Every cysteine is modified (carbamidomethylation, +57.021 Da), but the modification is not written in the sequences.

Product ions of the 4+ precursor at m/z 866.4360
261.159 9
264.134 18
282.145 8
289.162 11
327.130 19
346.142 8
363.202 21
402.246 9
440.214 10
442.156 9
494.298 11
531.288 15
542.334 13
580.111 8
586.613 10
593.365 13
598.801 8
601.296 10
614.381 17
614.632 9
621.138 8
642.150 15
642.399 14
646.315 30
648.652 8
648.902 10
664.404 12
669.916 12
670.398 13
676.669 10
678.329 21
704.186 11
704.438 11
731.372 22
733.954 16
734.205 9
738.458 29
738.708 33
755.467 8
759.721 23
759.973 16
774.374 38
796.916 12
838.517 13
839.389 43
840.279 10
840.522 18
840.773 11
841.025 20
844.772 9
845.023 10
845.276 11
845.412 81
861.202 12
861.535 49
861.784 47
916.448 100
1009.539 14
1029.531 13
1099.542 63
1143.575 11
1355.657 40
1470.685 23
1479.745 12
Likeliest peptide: FLPLAQQEGDPPSVLVAMVDPDNLAAQDELNR (prob. 0.99)
Modifications: none; Elemental formula: C151H240N40O51S; Explained intensity: 50%; Bond coverage: 16 of 31; From protein: General secretion pathway protein E (gspE, Q55155); Residues: 118-149; Taxon: Synechocystis sp.; Residues whose order the peaks leave open: F1-L2, P3-A5, Q7-D10, P11-V14, L15-V19, P21-D22, N31-R32
Matched peaks: y2 +NR at 289.162, y3 +L at 402.246, y4 +E at 531.288, y5 +D at 646.315, y6 +Q at 774.374, y7 +A at 845.412, y8 +A at 916.448, y9 +L at 1029.531, y10 +N at 1143.575, y12 +PD at 1355.657, y12^2+ at 678.329, y13 +D at 1470.685, b2 +FL at 261.159, b5 +PLA at 542.334, b6 +Q at 670.398, b10 at 1099.542, b14 at 1479.745, a6 at 642.399, PPS-H2O internal at 264.134, PPS internal at 282.145, PDN internal at 327.130, MVD internal at 346.142, PDNL internal at 440.214, DPDN internal at 442.156, PPSVL internal at 494.298, PPSVLV internal at 593.365

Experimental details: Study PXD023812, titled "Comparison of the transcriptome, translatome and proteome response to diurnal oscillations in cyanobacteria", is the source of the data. The sample was obtained from Synechocystis sp. PCC 6803 substr. GT-I. Conditions of this sample: strain: PCC 6803 substrain GT-I; material: cells; medium: BG-11; setting: turbidostat photobioreactor, artificial day-night light regime, 7% CO2. The enzyme used for digestion was trypsin. Spectra were recorded on Q Exactive HF using HCD fragmentation.